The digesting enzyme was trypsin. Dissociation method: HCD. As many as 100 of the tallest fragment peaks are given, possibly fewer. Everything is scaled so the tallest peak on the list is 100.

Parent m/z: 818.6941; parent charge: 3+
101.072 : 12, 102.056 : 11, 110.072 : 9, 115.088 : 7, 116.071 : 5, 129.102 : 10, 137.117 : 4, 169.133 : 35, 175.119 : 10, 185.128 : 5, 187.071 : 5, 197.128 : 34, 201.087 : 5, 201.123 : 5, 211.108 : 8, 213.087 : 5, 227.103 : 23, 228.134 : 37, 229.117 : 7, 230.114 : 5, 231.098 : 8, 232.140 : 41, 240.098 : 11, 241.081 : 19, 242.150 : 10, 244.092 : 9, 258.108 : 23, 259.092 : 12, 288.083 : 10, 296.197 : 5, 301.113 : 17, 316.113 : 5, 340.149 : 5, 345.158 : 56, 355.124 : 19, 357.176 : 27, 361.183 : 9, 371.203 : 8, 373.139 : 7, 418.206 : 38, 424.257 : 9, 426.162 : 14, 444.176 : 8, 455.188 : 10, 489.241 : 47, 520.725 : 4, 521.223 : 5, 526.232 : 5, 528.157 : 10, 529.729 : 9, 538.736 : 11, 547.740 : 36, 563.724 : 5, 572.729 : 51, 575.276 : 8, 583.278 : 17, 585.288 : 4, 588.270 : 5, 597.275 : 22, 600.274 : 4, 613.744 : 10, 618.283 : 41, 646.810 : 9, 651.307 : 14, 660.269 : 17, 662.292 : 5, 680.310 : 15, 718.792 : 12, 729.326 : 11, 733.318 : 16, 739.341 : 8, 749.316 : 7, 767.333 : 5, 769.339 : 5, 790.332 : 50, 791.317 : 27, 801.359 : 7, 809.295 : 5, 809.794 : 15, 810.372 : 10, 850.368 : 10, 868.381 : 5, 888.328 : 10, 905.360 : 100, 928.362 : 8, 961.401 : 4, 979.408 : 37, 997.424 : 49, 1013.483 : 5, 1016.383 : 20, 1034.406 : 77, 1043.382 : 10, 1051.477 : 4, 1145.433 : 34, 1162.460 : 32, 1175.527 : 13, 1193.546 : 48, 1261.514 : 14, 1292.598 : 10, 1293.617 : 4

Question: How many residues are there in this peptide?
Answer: Length: 23 residues.

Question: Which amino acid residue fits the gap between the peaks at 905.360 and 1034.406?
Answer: The peaks are 129.046 apart, matching glutamate (E) with residue mass 129.043.

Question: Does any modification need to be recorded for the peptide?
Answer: Yes. Modification entry: deamidation on N15.

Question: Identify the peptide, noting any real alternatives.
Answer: EENAVHSTEPVVQEN(deam)GDEAGEGR
Conf.: very high

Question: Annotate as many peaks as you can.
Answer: 175.12 (y1), 232.14 (y2), 361.18 (y3), 418.21 (y4), 489.24 (y5), 618.28 (y6), 733.32 (y7), 790.33 (y8), 905.36 (y9), 1034.41 (y10), 1162.46 (y11), 729.33 (y14(2+)), 259.09 (b2), 373.14 (b3), 444.18 (b4), 767.33 (b7), 868.38 (b8), 997.42 (b9), 547.74 (b10(2+)), 1193.55 (b11), 597.28 (b11(2+)), 1292.60 (b12), 646.81 (b12(2+)), 600.27 (y6-18), 888.33 (y9-17), 1016.38 (y10-18), 1145.43 (y11-17), 572.73 (y11-18(2+)), 241.08 (b2-18), 355.12 (b3-18), 426.16 (b4-18), 662.29 (b6-18), 749.32 (b7-18), 850.37 (b8-18), 979.41 (b9-18), 538.74 (b10-18(2+)), 1175.53 (b11-18), 588.27 (b11-18(2+)), 102.06 (a1), 231.10 (a2), 739.34 (a7), 169.13 (internal PV-28), 187.07 (internal GE), 197.13 (internal PV), 201.09 (internal EA), 227.10 (internal EP), 228.13 (internal VQ), 230.11 (internal QE-28), 240.10 (internal QE-18), 244.09 (internal EN), 258.11 (internal QE), 288.08 (internal N(deam)GD), 296.20 (internal PVV), 316.11 (internal DEA), 357.18 (internal VQE), 424.26 (internal PVVQ), 455.19 (internal HSTE), 101.07 (imm. Q), 110.07 (imm. H)

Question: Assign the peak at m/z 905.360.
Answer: m/z 905.360 is identified as y9, representing the last 9 residues (NGDEAGEGR), charge 1+.

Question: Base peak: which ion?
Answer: For m/z 905.360, the assignment is y9: the last 9 residues (NGDEAGEGR), charge 1+.

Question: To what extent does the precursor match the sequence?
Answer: Theoretical m/z 818.6932; mass error +1.1 ppm.